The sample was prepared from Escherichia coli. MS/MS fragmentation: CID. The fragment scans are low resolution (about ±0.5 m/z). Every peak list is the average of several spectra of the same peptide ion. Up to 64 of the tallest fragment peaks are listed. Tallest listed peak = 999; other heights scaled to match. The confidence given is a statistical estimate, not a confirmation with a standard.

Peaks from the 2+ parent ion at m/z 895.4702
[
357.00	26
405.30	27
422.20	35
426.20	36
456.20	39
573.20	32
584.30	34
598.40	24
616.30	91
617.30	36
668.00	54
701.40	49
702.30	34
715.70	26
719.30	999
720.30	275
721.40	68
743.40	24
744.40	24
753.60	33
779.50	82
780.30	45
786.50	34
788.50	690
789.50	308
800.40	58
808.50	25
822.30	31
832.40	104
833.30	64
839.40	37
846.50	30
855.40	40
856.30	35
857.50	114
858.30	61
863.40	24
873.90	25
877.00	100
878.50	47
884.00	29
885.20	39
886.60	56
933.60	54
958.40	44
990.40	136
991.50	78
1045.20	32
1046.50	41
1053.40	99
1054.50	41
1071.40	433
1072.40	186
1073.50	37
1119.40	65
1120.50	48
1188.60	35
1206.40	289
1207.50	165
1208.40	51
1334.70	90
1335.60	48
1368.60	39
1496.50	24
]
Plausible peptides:
- VDAGLKSESAIPAEQFK	confident
Modifications: none
Chemical formula: C79H128N20O27
Source protein: Small ribosomal subunit protein bS1 (rpsA, P0AG67)
Residues: 38-54
Species: Escherichia coli
Order not shown by the fragments: V1-D2, A3-L5, S9-A10, P12-E14, F16-K17
Fragment matches:
- y3 +QFK, 422.20
- y6 +PAE, 719.30
- y7 +I, 832.40
- y9 +SA, 990.40
- y10 +E, 1119.40
- y11 +S, 1206.40
- y12 +K, 1334.70
- y12++, 668.00
- y15++ +AGL, 788.50
- b5, 456.20
- b6 +K, 584.30
- b8 +SE, 800.40
- b10 +SA, 958.40
- b11 +I, 1071.40
- b14 +PAE, 1368.60
- b15 +Q, 1496.50
- y6-H2O, 701.40
- y11-H2O, 1188.60
- y15-H2O++, 779.50
- b11-H2O, 1053.40
- y6 iso1, 720.30
- y7 iso1, 833.30
- y9 iso1, 991.50
- b11 iso1, 1072.40
- y10 iso1, 1120.50
- y11 iso1, 1207.50
- y12 iso1, 1335.60